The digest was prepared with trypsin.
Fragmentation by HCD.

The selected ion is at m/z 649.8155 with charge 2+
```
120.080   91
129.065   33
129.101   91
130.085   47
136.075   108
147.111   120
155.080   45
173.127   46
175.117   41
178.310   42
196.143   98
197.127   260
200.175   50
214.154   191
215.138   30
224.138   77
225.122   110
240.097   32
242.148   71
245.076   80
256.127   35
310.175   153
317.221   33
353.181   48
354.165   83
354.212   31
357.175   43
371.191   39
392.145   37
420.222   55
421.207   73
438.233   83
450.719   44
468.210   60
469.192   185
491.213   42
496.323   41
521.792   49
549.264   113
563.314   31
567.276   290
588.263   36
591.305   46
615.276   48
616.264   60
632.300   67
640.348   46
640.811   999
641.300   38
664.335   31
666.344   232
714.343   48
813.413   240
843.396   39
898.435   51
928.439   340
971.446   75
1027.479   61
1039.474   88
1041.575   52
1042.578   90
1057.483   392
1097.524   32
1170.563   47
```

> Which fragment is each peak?
mz,ion
147.111,y1 +K
310.175,y2 +Y
438.233,y3 +Q
567.276,y4 +E
666.344,y5 +V
813.413,y6 +F
928.439,y7 +D
1057.483,y8 +E
1170.563,y9 +L
242.148,b2 +QL
371.191,b3 +E
129.101,y1-H2O
130.085,y1-NH3
420.222,y3-H2O
421.207,y3-NH3
549.264,y4-H2O
1039.474,y8-H2O
224.138,b2-H2O
225.122,b2-NH3
353.181,b3-H2O
354.165,b3-NH3
468.210,b4-H2O
469.192,b4-NH3
615.276,b5-H2O
616.264,b5-NH3
714.343,b6-H2O
843.396,b7-H2O
971.446,b8-H2O
214.154,a2
640.811,precursor-H2O^2+
641.300,precursor-NH3^2+
245.076,int ED
357.175,int VEQ
392.145,int EDF
491.213,int EDFV
120.080,imm(F)
136.075,imm(Y)

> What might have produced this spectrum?
QLEDFVEQYK
Estimated confidence: 99%